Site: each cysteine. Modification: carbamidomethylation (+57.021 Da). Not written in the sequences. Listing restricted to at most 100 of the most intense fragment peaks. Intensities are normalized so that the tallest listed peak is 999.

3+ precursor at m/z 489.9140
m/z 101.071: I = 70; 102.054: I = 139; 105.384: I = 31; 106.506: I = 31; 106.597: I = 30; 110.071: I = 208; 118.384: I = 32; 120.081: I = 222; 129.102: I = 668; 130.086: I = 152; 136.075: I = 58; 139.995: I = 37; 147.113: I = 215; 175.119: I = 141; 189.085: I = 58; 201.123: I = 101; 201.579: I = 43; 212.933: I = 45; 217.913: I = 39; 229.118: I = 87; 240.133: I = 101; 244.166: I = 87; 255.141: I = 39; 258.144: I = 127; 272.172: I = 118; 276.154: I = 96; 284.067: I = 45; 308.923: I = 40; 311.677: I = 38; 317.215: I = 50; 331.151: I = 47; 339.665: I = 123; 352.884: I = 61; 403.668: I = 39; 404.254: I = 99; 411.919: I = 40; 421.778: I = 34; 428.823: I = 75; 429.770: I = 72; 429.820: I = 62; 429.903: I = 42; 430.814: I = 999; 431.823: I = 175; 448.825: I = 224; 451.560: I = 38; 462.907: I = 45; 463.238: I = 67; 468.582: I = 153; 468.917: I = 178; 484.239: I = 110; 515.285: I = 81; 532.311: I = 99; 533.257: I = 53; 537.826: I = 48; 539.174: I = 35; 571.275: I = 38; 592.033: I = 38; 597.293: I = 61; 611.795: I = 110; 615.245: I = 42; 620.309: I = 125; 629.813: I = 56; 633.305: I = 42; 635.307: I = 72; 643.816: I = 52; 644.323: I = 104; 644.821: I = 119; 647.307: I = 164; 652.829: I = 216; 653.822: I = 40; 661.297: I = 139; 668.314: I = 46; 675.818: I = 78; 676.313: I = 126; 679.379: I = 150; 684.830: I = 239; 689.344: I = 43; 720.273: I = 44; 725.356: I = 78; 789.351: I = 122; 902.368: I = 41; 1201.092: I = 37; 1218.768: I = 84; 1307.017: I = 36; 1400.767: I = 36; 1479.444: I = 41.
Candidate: VERM[Oxidation]EQFQKEK (prob. 0.99)
Molecular formula: C62H102N18O21S; Theoretical neutral mass: 1466.7188 Da; Precursor error: +1.0 ppm; Intensity explained: 47%; Source protein: Hsp90 co-chaperone Cdc37 (CDC37, Q16543); Position in protein: 37-47; Protein's organism: Homo sapiens; Precursor neutral mass: 1466.720 Da
Annotated peaks: Q immonium 101.071, E immonium 102.054, F immonium 120.081, y1-H2O 129.102, y1-NH3 130.086, y1 147.113, a2 201.123, b2 229.118, y2-H2O 258.144, y2 276.154, b5++ 331.151, y3 404.254, parent-CH4SO+++ 468.582, parent-CH4SO+++ iso1 468.917, parent-NH3+++ 484.239, y4-NH3 515.285, y4 532.311, y8-H2O++ 533.257, y9-NH3++ 611.795, y9++ 620.309, a5 633.305, y10-CH4SO++ 652.829, b5 661.297, y10-H2O++ 675.818, y10-NH3++ 676.313, y5 679.379, y10++ 684.830, b6-CH4SO 725.356, b6 789.351

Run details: Taxonomy: Homo sapiens. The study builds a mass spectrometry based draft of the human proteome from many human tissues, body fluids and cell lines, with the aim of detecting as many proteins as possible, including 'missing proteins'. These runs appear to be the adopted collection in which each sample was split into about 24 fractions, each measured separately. Peptides were generated by digestion with trypsin. Fragmentation by HCD.